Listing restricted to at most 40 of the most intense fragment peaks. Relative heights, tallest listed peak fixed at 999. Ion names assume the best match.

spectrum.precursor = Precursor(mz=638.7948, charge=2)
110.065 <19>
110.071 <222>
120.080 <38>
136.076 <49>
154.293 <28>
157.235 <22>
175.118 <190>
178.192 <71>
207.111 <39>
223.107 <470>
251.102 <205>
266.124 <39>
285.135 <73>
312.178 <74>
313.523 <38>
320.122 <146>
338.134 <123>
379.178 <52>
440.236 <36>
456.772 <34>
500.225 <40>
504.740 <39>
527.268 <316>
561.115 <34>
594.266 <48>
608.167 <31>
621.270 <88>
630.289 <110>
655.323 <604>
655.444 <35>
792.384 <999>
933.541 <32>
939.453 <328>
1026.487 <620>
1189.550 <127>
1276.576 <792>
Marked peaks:
175.12	y(1)
312.18	y(2)
440.24	y(3)
527.27	y(4)
655.32	y(5)
792.38	y(6)
939.45	y(7)
1026.49	y(8)
1189.55	y(9)
251.10	b(2)
338.13	b(3)
504.74	y(8)-H2O 2+
320.12	b(3)-H2O
223.11	a(2)
1276.58	prec
266.12	int HQ
285.14	int FH
500.23	int SFHQ
110.07	imm H
120.08	imm F
136.08	imm Y
Candidates:
#1 SYSFHQSQHR, 99%
Mods: none
Elemental formula: C55H77N19O17
Precursor error: +0.4 ppm
Precursor neutral mass: 1275.575 Da
Residues the ladder does not order: none

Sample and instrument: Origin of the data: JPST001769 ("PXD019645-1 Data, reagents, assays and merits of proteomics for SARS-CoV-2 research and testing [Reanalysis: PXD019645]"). The proteins were cleaved with trypsin. Measurements were performed with Orbitrap Fusion Lumos as the instrument.